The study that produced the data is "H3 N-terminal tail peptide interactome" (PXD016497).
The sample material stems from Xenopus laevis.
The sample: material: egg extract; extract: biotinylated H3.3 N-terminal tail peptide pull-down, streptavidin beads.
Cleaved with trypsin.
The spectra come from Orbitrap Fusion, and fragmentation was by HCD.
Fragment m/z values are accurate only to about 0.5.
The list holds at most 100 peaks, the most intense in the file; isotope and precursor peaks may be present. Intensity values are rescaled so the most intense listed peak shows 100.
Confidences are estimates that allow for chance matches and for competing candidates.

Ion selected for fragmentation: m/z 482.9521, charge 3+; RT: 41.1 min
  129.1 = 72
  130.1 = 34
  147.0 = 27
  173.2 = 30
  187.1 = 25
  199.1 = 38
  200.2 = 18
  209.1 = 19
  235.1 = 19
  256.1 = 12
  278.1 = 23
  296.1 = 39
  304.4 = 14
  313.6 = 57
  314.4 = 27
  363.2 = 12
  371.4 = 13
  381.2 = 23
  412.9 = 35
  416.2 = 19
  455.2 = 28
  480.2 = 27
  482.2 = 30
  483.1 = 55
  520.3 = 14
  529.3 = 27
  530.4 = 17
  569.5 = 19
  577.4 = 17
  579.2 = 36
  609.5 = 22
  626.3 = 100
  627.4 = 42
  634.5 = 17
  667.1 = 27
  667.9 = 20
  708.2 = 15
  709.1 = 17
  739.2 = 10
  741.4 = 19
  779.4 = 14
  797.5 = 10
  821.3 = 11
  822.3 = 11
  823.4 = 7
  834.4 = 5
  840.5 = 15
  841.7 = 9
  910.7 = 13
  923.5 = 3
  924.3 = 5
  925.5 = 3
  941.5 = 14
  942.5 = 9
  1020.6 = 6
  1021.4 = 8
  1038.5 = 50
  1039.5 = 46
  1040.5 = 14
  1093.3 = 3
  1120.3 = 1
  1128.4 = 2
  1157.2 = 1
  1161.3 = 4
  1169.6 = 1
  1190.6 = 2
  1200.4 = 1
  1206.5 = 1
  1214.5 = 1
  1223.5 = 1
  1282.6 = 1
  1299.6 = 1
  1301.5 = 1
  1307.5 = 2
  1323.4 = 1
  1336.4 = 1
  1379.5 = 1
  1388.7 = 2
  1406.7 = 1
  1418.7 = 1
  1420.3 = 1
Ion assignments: 626.3 (y5); 129.1 (y1-H2O); 313.6 (y5 2+); 1038.5 (y9); 627.4 (y5 iso1); 173.2 (a2); 529.3 (y4); 667.1 (y12 2+); 147.0 (y1); 381.2 (a4); 416.2 (y3); 741.4 (y6); 840.5 (y7); 520.3 (y9 2+); 304.4 (b6 2+); 941.5 (y8); 371.4 (y6 2+); 821.3 (b8); 942.5 (y8 iso1); 841.7 (y7 iso1); 1020.6 (y9-H2O); 924.3 (y8-NH3); 925.5 (y8-NH3 iso1); 923.5 (y8-H2O)
Interpretation: LSAHPTVDPLRLK
Assignment confidence: secure
Alternatives: none
Elemental formula: C65H111N19O18
Calculated monoisotopic mass: 1445.8354 Da
Error: -0.7 ppm
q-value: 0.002
Measured neutral mass: 1445.834 Da
Residues whose order the peaks leave open: S2-H4, R11-L12